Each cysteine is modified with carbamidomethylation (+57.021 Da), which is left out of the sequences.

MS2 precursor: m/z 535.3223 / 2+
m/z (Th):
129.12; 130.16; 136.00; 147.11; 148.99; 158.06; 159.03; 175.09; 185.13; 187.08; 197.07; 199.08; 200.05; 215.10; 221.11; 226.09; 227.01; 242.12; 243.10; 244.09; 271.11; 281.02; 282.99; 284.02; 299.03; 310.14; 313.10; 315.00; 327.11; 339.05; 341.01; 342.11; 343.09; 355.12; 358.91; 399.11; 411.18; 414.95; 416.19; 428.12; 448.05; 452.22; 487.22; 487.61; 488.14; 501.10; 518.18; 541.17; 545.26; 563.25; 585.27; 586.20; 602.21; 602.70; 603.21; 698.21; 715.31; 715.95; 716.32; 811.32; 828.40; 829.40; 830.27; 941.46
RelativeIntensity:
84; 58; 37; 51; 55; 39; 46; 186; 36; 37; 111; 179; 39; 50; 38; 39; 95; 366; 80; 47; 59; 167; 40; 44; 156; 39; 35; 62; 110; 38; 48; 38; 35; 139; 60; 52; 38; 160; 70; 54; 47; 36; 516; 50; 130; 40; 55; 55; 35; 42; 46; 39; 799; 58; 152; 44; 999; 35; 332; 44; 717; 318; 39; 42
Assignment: GAILIDAQLR
Match confidence: confident, 99%
Next best: none close
Intensity explained: 60% | Bonds covered: 7 of 9 | Protein match: Pentapeptide repeat (Tery_4286, Q10WU2) | Protein positions: 90-99 | Precursor neutral mass: 1068.630 Da | Order taken from the database: G1-A2, Q8-L9
Peak identities:
- y1, 175.09
- y3, 416.19
- y4, 487.22
- y5, 602.21
- y6, 715.31
- y7, 828.40
- y7 2+, 414.95
- y8, 941.46
- b2, 129.12
- b3, 242.12
- b4, 355.12
- y1-NH3, 158.06
- y2-NH3, 271.11
- y5-NH3, 585.27
- a4, 327.11
- y7 13C, 829.40

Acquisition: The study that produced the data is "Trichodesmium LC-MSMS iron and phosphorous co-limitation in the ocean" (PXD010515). Taxon: Trichodesmium erythraeum IMS101. Recorded for this sample: strain: IMS101. Protease: trypsin. Recorded on Orbitrap Fusion. Fragment m/z values are accurate only to about 0.5.